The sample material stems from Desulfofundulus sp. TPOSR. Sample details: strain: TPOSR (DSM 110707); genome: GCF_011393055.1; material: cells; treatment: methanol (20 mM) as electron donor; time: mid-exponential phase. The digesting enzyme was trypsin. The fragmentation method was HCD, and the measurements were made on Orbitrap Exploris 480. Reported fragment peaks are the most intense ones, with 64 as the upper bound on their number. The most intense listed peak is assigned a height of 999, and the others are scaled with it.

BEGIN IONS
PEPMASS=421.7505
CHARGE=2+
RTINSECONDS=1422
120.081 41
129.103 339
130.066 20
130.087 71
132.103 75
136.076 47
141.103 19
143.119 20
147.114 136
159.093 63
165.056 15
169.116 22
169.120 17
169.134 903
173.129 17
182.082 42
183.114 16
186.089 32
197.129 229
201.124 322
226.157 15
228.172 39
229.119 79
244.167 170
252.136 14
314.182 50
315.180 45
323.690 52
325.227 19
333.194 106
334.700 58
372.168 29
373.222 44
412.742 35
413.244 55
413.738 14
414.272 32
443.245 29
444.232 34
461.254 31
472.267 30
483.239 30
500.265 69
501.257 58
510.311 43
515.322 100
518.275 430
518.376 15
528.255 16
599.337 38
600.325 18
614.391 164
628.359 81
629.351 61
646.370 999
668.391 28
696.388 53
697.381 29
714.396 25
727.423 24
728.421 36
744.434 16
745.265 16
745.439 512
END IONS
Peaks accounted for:
y1 +K: 147.114
y2 +W: 333.194
y3 +Q: 461.254
y4 +G: 518.275
y5 +K: 646.370
y5++: 323.690
y6 +V: 745.439
y6++: 373.222
b2 +PV: 197.129
b3 +K: 325.227
b5 +GQ: 510.311
b6 +W: 696.388
y1-H2O: 129.103
y1-NH3: 130.087
y3-H2O: 443.245
y4-H2O: 500.265
b4-NH3++: 183.114
a2: 169.134
a6: 668.391
prec-H2O++: 412.742
int. GQ: 186.089
int. VK: 228.172
int. KGQ: 314.182
int. GQW: 372.168
imm. W: 159.093
Ranked matches:
#1 PVKGQWK (prob. 99%)
Modified residues: none; Error: +6.4 ppm; Matched intensity: 69%; Neutral mass: 841.486 Da; Termini: one end was not made by the enzyme; Stretches of unproven order: none